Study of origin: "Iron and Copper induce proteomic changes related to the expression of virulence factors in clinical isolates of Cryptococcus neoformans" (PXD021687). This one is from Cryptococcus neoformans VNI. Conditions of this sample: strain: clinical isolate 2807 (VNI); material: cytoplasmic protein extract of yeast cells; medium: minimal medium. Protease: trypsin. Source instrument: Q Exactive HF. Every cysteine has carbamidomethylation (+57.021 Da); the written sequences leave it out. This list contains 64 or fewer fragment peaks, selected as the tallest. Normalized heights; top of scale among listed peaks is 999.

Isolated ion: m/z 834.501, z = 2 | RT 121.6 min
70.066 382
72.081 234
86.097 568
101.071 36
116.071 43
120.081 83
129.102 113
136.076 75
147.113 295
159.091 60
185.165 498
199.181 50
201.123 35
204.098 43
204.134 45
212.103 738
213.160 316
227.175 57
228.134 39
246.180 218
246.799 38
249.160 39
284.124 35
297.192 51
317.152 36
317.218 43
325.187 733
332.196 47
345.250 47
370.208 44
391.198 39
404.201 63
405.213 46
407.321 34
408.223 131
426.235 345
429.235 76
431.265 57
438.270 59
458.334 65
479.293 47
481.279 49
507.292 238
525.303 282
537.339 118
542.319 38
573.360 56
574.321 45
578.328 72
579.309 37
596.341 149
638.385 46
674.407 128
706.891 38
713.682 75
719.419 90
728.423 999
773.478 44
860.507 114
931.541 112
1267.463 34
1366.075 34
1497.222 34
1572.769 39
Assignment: LVPNLTVASVTDLVVK
Confidence in the match: confident, 99%
Next best: nothing close
Modified residues: none
Elemental formula: C76H134N18O23
Calculated mass: 1666.9869 Da
Matched intensity: 80%
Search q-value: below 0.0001
Neutral mass: 1666.987 Da
Order not shown by the fragments: L1-V2, P3-L5
Fragment matches: y14++ = 728.423 | internal-PN = 212.103 | internal-PNL = 325.187 | immonium L/I = 86.097 | a2 = 185.165 | immonium P = 70.066 | internal-PNLT = 426.235 | b2 = 213.160 | y1 = 147.113 | internal-PNLTV = 525.303 | y10-NH3++ = 507.292 | immonium V = 72.081 | y2 = 246.180 | internal-PNLTVA = 596.341 | y6 = 674.407 | b5 = 537.339 | y8 = 860.507 | y1-H2O = 129.102 | y9 = 931.541 | y14-H2O++ = 719.419 | internal-VTDL = 429.235 | y4 = 458.334 | y5 = 573.360 | y3 = 345.250 | b6 = 638.385 | y7 = 773.478 | internal-NL = 228.134 | internal-TV = 201.123